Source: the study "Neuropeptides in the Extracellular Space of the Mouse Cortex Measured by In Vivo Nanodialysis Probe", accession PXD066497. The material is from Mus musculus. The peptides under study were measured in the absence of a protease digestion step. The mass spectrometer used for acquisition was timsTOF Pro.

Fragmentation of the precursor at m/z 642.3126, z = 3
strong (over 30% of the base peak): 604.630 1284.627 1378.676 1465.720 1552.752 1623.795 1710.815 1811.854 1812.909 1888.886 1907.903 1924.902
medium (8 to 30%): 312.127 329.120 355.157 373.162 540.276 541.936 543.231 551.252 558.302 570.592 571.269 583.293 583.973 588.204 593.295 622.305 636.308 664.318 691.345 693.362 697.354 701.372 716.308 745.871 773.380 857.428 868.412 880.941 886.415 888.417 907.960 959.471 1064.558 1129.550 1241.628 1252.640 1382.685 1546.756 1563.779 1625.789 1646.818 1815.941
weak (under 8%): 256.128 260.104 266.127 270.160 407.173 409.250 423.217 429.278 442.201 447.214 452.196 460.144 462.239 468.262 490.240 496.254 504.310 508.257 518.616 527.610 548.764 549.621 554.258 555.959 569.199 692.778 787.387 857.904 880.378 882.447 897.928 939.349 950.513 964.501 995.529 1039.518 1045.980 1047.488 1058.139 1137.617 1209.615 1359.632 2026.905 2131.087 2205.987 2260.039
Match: (ac)-ATSASSHLNKGIKQMYM(ox)
Assignment confidence: 75%
Could also be: (ac)-ATSASSHLNKGIKQM(ox)YM (20%)
The peaks do not settle the modification site.
Precursor neutral mass: 1923.916 Da
Peaks accounted for (first sequence):
- y2 +YM(ox), 329.120
- y4 +QM, 588.204
- y5 +K, 716.308
- y7 +GI, 886.415
- y10 +LNK, 1241.628
- y11 +H, 1378.676
- y12 +S, 1465.720
- y13 +S, 1552.752
- y14 +A, 1623.795
- y14+++, 541.936
- y15 +S, 1710.815
- y16 +T, 1811.854
- y16+++, 604.630
- b10, 1039.518
- b11++ +G, 548.764
- b12 +I, 1209.615
- y8-CH4SO, 950.513
- y15-CH4SO, 1646.818
- y16-NH3++, 897.928
- b4-H2O, 355.157
- b5-H2O, 442.201
- b9-H2O++, 447.214
- prec-H2O+++, 636.308
- prec, 1924.902
- int. SSH, 312.127